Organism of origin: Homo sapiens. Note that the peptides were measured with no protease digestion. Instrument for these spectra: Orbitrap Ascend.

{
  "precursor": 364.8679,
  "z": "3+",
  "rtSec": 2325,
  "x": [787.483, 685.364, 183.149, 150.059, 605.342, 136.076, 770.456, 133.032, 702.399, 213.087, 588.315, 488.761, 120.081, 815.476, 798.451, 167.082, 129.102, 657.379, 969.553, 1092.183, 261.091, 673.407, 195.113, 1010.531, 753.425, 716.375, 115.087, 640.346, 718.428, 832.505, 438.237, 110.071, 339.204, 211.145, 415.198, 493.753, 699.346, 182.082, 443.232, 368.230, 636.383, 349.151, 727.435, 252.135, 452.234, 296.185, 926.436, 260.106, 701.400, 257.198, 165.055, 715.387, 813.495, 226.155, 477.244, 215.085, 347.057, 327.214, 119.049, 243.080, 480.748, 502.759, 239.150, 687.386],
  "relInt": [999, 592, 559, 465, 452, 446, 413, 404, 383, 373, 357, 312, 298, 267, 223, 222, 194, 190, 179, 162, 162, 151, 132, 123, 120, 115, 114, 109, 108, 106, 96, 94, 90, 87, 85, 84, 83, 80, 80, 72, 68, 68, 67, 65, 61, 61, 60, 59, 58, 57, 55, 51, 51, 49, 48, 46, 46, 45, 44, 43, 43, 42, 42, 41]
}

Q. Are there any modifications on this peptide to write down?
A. No, none to report.

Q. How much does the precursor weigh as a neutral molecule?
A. It comes to 1091.582 Da, via (m/z − 1.00728) × 3.

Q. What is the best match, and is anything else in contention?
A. KKYGQPIQM
Posterior probability: 99%

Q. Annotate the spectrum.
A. 150.059 -> y1, 257.198 -> b2, 129.102 -> b2(2+), 605.342 -> b5, 702.399 -> b6, 815.476 -> b7, 260.106 -> y2-H2O, 261.091 -> y2-NH3, 588.315 -> b5-NH3, 685.364 -> b6-NH3, 798.451 -> b7-NH3, 787.483 -> a7, 339.204 -> int. QPI, 349.151 -> int. YGQ, 477.244 -> int. KYGQ, 136.076 -> imm. Y